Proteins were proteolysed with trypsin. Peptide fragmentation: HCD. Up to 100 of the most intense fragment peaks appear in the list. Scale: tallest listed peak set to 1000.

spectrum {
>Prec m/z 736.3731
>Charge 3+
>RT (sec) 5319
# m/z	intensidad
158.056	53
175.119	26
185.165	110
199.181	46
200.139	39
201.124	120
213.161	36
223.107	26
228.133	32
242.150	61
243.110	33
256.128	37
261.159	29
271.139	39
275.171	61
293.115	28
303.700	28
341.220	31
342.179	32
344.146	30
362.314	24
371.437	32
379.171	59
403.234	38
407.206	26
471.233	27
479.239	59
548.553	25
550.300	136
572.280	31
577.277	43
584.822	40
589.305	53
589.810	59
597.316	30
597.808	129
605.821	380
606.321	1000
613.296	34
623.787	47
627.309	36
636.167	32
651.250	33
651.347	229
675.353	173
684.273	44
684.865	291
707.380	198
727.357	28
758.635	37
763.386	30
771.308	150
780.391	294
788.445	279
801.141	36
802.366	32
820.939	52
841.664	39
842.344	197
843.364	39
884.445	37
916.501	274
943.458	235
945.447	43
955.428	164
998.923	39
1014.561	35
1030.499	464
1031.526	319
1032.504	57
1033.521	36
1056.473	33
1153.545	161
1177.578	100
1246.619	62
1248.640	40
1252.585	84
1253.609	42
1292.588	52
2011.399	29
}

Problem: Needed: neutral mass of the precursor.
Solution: Using (m/z − 1.00728) × 3, the mass is 2206.097 Da.

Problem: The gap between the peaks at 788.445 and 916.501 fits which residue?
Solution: Gap of 128.056 observed, consistent with residue mass 128.059 for glutamine (Q).

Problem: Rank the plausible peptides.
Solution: [+43.0058]-NLAHPVIQNFSYETFQQK
Estimated probability: 0.90

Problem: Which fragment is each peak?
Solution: b1 at 158.056; b2 at 271.139; y2 at 275.171; VIQ internal at 341.220; b3 at 342.179; y3 at 403.234; b4 at 479.239; y4 at 550.300; b10^2 at 589.305; b10^2 isotope at 589.810; y5 at 651.347; b6 at 675.353; y6 at 780.391; b7 at 788.445; b8 at 916.501; y7 at 943.458; y8 at 1030.499; b11-H2O at 1246.619

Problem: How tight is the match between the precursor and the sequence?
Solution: The theoretical value, m/z 736.3675, yields a relative error of +7.6 ppm.

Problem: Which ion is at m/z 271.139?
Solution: Ion: b2. m/z: 271.139. Corresponds to the first 2 residues (NL), charge 1+.

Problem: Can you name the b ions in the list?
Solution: b1, b2, b3, b4, b6, b7, b8 and b10.

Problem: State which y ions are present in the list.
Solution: y2, y3, y4, y5, y6, y7 and y8.